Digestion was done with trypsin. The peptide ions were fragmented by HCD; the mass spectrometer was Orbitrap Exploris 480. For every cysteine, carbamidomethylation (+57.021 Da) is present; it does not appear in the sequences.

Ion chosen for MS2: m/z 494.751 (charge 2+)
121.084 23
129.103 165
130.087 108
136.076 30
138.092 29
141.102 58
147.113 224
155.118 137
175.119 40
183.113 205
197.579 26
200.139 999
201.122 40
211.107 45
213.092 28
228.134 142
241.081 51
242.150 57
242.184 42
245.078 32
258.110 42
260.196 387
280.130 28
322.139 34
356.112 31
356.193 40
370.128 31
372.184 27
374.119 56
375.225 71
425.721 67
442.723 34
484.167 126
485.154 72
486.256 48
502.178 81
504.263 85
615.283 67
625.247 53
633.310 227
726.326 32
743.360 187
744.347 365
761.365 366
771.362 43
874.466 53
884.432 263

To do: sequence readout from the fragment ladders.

A neutral mass of 987.487 Da follows from the precursor at m/z 494.751 with charge 2+.

y ions, from the C-terminus, starting at water plus a proton (19.018):
y1 147.113: +128.095 = K
y2 260.196: +113.083 = L/I
y3 375.225: +115.029 = D
y4 504.263: +129.038 = E
y5 633.310: +129.047 = E
y6 761.365: +128.055 = Q
From the last y ion up to MH+: 227.13 = maybe A + R, or L/I + N, or Q + V; order not shown

b ions, from the N-terminus, starting at a proton (1.007):
b2 228.134: +227.127 = maybe A + R, or L/I + N, or Q + V; order not shown
b3 356.193: +128.059 = Q

From these steps alone: (227.127 Da)QEEDLK. I and L are not distinguished.

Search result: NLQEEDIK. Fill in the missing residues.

NL weighs 227.127, for the gap of 227.127.
Its calculated mass is 987.487 Da, and the precursor gives 987.487.

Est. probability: 99%
Interpreted peaks:
| m/z | ion |
|---|---|
| 129.103 | y1-H2O+ |
| 130.087 | y1-NH3+ |
| 147.113 | y1+ |
| 200.139 | a2+ |
| 211.107 | b2-NH3+ |
| 228.134 | b2+ |
| 242.150 | internal LQ |
| 242.184 | y2-H2O+ |
| 245.078 | internal ED |
| 258.110 | internal QE |
| 260.196 | y2+ |
| 356.193 | b3+ |
| 372.184 | y6-H2O++ |
| 374.119 | internal EED |
| 375.225 | y3+ |
| 486.256 | y4-H2O+ |
| 502.178 | internal QEED |
| 504.263 | y4+ |
| 633.310 | y5+ |
| 743.360 | y6-H2O+ |
| 744.347 | y6-NH3+ |
| 761.365 | y6+ |